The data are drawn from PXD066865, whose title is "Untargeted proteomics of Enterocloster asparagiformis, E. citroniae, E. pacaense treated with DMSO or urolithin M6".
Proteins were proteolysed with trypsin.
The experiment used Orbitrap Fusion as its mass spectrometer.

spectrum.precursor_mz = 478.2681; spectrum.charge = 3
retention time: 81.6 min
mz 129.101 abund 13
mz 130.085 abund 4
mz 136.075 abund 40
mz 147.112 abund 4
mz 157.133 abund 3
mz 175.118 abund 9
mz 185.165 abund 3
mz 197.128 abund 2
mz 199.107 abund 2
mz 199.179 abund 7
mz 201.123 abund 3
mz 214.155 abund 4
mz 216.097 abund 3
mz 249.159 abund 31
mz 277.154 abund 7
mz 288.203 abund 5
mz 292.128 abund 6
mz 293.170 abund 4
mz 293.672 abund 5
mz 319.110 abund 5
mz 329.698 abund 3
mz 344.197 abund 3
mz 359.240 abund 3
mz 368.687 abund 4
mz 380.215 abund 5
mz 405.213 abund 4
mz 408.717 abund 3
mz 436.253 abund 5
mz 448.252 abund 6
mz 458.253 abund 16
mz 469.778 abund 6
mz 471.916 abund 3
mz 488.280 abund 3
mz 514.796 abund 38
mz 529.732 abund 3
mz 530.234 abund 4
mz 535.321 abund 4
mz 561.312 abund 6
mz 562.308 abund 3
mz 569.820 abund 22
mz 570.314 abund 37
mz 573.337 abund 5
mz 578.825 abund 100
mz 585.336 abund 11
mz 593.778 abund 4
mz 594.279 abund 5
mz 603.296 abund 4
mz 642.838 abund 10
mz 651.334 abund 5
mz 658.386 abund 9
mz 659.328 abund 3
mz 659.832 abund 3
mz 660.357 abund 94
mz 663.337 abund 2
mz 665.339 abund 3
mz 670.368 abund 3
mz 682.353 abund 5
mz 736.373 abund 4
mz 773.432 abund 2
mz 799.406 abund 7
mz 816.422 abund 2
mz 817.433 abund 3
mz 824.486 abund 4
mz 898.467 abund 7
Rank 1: IYQIVEEINRR
Probability correct: 0.99
Mods: none; Chemical formula: C63H105N19O19; Calculated monoisotopic mass: 1431.7834 Da; Bond coverage: 7 of 10; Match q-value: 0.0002; Precursor neutral mass: 1431.782 Da; Residues whose order the peaks leave open: E7-R10
Peak identities: 175.118 is y1 | 344.197 is y5++ | 408.717 is y6++ | 458.253 is y7++ | 514.796 is y8++ | 578.825 is y9++ | 660.357 is y10++ | 277.154 is b2 | 405.213 is b3 | 670.368 is y5-NH3 | 799.406 is y6-NH3 | 898.467 is y7-NH3 | 569.820 is y9-H2O++ | 570.314 is y9-NH3++ | 249.159 is a2 | 292.128 is internal YQ | 136.075 is imm(Y)